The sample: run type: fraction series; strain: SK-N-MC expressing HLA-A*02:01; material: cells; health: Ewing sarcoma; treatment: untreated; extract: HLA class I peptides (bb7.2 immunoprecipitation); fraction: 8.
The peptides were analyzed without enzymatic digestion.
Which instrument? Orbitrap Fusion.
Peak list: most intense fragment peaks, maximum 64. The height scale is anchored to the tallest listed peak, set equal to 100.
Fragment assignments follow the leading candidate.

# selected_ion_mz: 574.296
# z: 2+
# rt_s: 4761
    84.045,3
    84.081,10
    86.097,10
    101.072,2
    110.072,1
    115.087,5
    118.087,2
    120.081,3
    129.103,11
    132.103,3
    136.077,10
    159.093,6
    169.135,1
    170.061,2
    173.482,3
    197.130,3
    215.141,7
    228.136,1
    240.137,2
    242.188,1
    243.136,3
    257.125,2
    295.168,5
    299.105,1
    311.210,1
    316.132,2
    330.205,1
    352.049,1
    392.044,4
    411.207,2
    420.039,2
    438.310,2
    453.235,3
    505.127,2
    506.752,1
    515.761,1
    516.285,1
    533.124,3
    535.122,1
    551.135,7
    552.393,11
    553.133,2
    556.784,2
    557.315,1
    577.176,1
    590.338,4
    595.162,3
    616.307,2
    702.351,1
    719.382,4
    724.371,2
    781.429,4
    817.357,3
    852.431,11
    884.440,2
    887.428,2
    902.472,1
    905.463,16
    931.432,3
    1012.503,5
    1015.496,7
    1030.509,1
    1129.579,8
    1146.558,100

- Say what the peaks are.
  84.045 is imm E-H2O; 84.081 is imm K-NH3; 86.097 is imm L/I; 101.072 is imm Q; 118.087 is y1; 159.093 is imm W; 215.141 is a2; 228.136 is y2-H2O; 243.136 is b2; 411.207 is b3-H2O; 453.235 is y7++; 506.752 is b8-H2O++; 515.761 is b8++; 557.315 is int. IWEK; 590.338 is y5; 702.351 is y6-NH3; 719.382 is y6; 781.429 is b6-H2O; 884.440 is b7-H2O; 905.463 is y7; 1012.503 is b8-H2O; 1030.509 is b8

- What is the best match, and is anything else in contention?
  EIWEKICQV, probability 99%

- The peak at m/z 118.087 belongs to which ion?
  m/z 118.087, ion y1, the last residue (V), charge 1+.

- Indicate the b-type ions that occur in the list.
  b2 and b8.

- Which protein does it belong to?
  Serine/threonine-protein phosphatase 4 regulatory subunit 3A (PPP4R3A, Q6IN85), residues 92 to 100; number of other genes with the same peptide: 1.